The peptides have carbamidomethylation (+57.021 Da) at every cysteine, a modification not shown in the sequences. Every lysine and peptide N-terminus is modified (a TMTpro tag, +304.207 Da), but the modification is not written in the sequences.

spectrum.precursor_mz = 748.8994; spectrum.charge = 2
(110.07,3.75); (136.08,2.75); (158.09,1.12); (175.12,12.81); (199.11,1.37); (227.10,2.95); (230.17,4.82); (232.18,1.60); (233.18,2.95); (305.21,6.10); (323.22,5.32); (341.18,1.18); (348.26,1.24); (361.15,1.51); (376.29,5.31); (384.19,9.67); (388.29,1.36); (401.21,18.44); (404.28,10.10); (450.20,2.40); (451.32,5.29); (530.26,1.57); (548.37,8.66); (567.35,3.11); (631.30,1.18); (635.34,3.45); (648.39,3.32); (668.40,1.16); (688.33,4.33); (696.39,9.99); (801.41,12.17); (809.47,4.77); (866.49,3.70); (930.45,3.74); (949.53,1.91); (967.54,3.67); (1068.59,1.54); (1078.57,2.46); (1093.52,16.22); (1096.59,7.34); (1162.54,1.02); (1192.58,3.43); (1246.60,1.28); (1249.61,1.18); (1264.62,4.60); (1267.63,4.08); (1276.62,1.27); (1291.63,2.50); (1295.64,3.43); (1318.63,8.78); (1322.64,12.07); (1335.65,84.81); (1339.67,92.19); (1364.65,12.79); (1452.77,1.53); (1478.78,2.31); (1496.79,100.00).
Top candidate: VYELGTEPER
Probability correct: 99%
Modifications: only the fixed ones
Monoisotopic mass: 1495.7843 Da
Precursor error: -0.0 ppm
Bond coverage: 8 of 9
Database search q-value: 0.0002
Order not fixed by the main ion series: P8-E9
What each peak is: 136.08 -> immonium Y, 158.09 -> y1-NH3, 175.12 -> y1, 305.21 -> cleaved tag, 376.29 -> a1, 384.19 -> y3-NH3, 401.21 -> y3, 404.28 -> b1, 530.26 -> y4, 567.35 -> b2, 631.30 -> y5, 668.40 -> a3, 688.33 -> y6, 696.39 -> b3, 801.41 -> y7, 809.47 -> b4, 866.49 -> b5, 930.45 -> y8, 949.53 -> b6-H2O, 967.54 -> b6, 1068.59 -> a7, 1078.57 -> b7-H2O, 1093.52 -> y9, 1096.59 -> b7, 1496.79 -> prec

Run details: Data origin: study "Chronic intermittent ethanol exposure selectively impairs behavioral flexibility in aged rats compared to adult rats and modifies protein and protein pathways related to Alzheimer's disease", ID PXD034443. Sample organism: Rattus norvegicus. Sample conditions: material: hippocampus; time: aged (70 weeks old at start); tmt mix: ethanol gavage and water gavage rats; fraction: 16. Enzymatic digestion was performed using trypsin. MS used: Q Exactive HF.